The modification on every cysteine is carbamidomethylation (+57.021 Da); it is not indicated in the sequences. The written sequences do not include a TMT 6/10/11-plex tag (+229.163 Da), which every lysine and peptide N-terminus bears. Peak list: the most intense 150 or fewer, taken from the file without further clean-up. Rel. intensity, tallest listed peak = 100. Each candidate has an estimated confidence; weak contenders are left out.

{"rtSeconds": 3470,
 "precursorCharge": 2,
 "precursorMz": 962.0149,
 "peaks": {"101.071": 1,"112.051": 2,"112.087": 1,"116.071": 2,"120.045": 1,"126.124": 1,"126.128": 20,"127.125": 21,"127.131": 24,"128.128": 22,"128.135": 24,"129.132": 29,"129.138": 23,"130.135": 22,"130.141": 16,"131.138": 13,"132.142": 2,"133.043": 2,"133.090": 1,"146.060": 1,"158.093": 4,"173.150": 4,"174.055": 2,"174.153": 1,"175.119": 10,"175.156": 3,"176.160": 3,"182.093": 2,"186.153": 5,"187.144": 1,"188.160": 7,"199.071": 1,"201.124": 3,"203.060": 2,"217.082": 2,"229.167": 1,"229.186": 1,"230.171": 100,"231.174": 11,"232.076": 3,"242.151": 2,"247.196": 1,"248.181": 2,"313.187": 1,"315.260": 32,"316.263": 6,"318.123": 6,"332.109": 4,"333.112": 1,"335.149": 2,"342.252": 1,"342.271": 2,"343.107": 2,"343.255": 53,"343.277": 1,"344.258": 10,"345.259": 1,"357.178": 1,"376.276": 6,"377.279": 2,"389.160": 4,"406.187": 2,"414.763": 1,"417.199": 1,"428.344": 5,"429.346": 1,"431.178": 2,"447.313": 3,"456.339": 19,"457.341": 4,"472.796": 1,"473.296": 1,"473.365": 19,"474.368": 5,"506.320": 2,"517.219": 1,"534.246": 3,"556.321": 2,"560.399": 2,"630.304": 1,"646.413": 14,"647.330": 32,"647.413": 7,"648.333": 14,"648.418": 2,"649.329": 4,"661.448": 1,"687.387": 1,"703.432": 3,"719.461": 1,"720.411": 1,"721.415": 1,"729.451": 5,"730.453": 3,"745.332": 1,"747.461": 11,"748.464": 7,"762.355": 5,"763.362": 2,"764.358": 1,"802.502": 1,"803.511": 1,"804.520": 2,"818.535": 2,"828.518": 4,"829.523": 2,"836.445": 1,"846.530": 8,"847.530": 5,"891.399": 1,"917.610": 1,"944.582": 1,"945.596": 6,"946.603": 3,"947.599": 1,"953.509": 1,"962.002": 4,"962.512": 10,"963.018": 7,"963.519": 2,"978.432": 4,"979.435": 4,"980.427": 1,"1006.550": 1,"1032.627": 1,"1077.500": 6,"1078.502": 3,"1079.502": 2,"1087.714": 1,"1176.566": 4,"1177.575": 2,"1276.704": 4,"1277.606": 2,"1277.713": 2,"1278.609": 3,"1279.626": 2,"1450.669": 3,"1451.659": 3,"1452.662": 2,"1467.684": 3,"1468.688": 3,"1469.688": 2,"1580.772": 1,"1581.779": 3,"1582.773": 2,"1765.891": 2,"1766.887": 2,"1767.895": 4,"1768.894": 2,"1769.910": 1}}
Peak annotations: y(1) +R (175.119) | y(2) +C (335.149) | y(3) +A (406.187) | y(4) +Q (534.246) | y(5) +I (647.330) | y(6) +D (762.355) | y(7) +E (891.399) | y(8) +S (978.432) | y(9) +V (1077.500) | y(10) +V (1176.566) | y(11) +T (1277.606) | y(12) +W[+3.9949] (1467.684) | y(13) +L (1580.772) | b(1) +L (343.255) | b(2) +L (456.339) | b(3) +W[+3.9949] (646.413) | b(4) +T (747.461) | b(5) +V (846.530) | b(6) +V (945.596) | b(7) +S (1032.627) | b(9) +ED (1276.704) | y(1)-NH3 (158.093) | y(2)-NH3 (318.123) | y(3)-NH3 (389.160) | y(4)-NH3 (517.219) | y(5)-NH3 (630.304) | y(6)-NH3 (745.332) | y(12)-NH3 (1450.669) | b(4)-H2O (729.451) | b(5)-H2O (828.518) | a(1) (315.260) | a(2) (428.344) | a(4) (719.461) | a(5) (818.535) | internal SE-H2O (199.071) | internal TV (201.124) | internal SE (217.082) | internal AC (232.076) | internal IQ (242.151) | internal IQA (313.187) | internal SED (332.109) | internal DIQ (357.178) | internal VSED (431.178) | Q immonium (101.071) | R-NH3 immonium (112.087) | C(cam) immonium (133.043) | tag ion (230.171) | reporter (126.124) | reporter (126.128) | reporter (127.125) | reporter (127.131) | reporter (128.128) | reporter (128.135) | reporter (129.132) | reporter (129.138) | reporter (130.135) | reporter (130.141) | reporter (131.138) | reporter 13C (132.142) | tag ion 13C (231.174) | a(1) 13C (316.263) | internal SED 13C (333.112) | b(1) 13C (344.258) | b(1) 13C2 (345.259) | a(2) 13C (429.346) | b(2) 13C (457.341) | b(3) 13C (647.413) | y(5) 13C (648.333) | b(3) 13C2 (648.418) | b(4)-H2O 13C (730.453) | b(4) 13C (748.464) | y(6) 13C (763.362) | b(5)-H2O 13C (829.523) | b(5) 13C (847.530) | b(6) 13C (946.603) | b(6) 13C2 (947.599) | y(8) 13C (979.435) | y(9) 13C (1078.502) | y(9) 13C2 (1079.502) | y(10) 13C (1177.575) | b(9) 13C (1277.713) | y(11) 13C (1278.609) | y(12) 13C (1468.688) | y(12) 13C2 (1469.688)
Ranking:
- LLW[+3.9949]TVVSEDIQACR | 90%
Formula: C81[13C]4H140N21[15N]O26S; Bond coverage: 13 of 13; Taxon: Mus musculus; Measured neutral mass: 1922.015 Da

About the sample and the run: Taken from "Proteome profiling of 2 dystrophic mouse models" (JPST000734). The origin of the sample is Mus musculus. Sample conditions: strain: C57BL/6 background; material: tibialis anterior muscle; health: mixed: healthy and Duchenne muscular dystrophy models; time: 16 weeks of age; multiplexed genotypes: wild type, mdx, mdx52 (3 mice each); fraction: IEF fraction 40. Digestion enzyme: trypsin. The instrument in this experiment was Q Exactive; ions were fragmented by HCD.